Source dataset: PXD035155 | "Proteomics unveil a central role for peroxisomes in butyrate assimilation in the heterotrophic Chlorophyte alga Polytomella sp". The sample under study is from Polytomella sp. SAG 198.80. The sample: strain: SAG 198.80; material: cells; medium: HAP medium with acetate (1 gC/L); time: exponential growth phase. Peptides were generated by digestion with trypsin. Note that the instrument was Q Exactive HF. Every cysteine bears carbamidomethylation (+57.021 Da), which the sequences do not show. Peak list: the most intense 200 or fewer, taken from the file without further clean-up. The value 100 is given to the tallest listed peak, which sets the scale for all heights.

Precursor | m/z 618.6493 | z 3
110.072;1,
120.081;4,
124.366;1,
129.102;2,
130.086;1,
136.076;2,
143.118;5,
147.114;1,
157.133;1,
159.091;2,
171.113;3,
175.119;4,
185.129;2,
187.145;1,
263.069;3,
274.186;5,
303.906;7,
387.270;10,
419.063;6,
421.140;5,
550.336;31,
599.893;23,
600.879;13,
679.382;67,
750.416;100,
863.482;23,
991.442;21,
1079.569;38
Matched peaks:
- 136.076: Imm-Y
- 143.118: a2
- 157.133: int(LA-CO)
- 171.113: b2
- 175.119: y1
- 185.129: int(LA)
- 263.069: int(DM[+15.9949])
- 274.186: y2
- 387.270: y3
- 421.140: int(SADM[+15.9949])
- 550.336: y4
- 679.382: y5
- 750.416: y6
- 991.442: b10
- 1079.569: y9
Proposed sequence: GLSADM[+15.9949]LATDLAEYLVR
Certainty: 99%
Modifications: oxidation on M6 | Formula: C80H132N20O28S | Matched intensity: 78% | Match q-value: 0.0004 | From protein: argininosuccinate lyase (PPAR00522_LOCUS21119, A0A7S0VKC7) | Protein positions: 402-418